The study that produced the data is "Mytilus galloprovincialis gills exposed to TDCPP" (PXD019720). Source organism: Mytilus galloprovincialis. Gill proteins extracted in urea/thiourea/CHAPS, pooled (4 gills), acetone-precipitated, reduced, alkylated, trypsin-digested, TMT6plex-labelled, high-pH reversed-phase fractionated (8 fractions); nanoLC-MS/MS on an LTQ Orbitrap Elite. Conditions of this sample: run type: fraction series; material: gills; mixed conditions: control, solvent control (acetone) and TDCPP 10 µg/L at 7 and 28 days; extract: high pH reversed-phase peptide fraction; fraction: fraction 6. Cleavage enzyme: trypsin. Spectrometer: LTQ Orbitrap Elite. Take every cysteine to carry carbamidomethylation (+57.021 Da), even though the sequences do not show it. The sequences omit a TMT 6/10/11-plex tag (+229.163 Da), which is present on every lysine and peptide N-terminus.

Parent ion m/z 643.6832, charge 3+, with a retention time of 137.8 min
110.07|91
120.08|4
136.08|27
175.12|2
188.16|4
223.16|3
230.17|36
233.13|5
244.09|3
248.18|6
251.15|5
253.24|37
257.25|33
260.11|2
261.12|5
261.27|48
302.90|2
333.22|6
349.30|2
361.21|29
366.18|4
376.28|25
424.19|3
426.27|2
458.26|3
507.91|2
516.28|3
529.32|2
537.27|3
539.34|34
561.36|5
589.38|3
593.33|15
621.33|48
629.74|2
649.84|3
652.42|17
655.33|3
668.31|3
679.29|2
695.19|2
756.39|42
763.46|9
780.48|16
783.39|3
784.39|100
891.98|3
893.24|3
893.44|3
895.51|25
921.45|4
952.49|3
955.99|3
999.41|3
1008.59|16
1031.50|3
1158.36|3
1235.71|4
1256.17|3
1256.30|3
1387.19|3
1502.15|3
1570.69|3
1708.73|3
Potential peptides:
- MPYYHLDQLYK, probability 99%
Elemental formula: C86[13C]8H139N17[15N]2O22S
Precursor error: +0.3 ppm
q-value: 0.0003
From protein: Uncharacterized protein (MGAL_10B001637, A0A8B6CB58)
Location: 174-184
Organism: Mytilus galloprovincialis
Order not shown by the fragments: none
Labelled peaks:
110.07,immonium H
136.08,immonium Y
223.16,int(HL-28)
230.17,intact tag
233.13,int(PY-28)
244.09,int(DQ)
251.15,int(HL)
261.12,int(PY)
333.22,a1
361.21,b1
366.18,int(HLD)
376.28,y1
424.19,int(PYY)
458.26,b2
539.34,y2
593.33,a3
621.33,b3
652.42,y3
756.39,a4
763.46,y4-17
780.48,y4
784.39,b4
895.51,y5
921.45,b5
1008.59,y6